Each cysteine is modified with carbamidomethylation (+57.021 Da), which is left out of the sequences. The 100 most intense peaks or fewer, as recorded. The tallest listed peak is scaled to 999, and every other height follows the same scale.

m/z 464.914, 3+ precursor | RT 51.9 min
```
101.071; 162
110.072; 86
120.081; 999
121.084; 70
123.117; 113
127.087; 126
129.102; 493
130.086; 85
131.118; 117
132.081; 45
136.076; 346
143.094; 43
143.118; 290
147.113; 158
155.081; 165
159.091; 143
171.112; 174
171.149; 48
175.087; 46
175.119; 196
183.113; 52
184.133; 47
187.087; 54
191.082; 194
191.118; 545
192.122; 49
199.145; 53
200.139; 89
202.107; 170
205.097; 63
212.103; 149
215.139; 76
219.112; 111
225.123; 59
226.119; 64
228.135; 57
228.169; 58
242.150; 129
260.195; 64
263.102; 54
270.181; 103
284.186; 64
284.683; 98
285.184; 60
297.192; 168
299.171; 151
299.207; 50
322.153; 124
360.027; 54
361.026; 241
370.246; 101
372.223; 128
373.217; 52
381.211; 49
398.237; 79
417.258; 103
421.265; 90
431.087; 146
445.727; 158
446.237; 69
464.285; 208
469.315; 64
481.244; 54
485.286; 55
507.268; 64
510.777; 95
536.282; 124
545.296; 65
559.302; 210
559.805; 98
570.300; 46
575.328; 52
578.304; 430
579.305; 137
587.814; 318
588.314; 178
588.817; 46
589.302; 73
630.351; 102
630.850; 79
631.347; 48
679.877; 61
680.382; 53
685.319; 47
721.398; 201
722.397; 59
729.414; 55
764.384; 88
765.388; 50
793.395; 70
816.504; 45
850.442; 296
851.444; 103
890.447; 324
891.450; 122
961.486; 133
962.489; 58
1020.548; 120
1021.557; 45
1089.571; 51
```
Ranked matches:
1. AFGPGIEGKDVFR: 99%
Modifications: none
Chemical formula: C64H97N17O18
Share of listed intensity explained: 32%
Annotated peaks: F immonium 120.081, F immonium iso1 121.084, y1 175.119, a2 191.118, a2 iso1 192.122, int(GPG) 212.103, b2 219.112, y9++ 510.777, y4 536.282, y10++ 559.302, y10++ iso1 559.805, y11++ 587.814, y11++ iso1 588.314, y11++ iso2 588.817, y6 721.398, y6 iso1 722.397, y7 850.442, y7 iso1 851.444, y9 1020.548, y9 iso1 1021.557

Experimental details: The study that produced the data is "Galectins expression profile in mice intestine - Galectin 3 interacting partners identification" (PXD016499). The sample derives from Mus musculus. Sample conditions: strain: C57BL/6; material: jejunum enterocytes. Digestion was done with trypsin. Fragment ions were generated by HCD.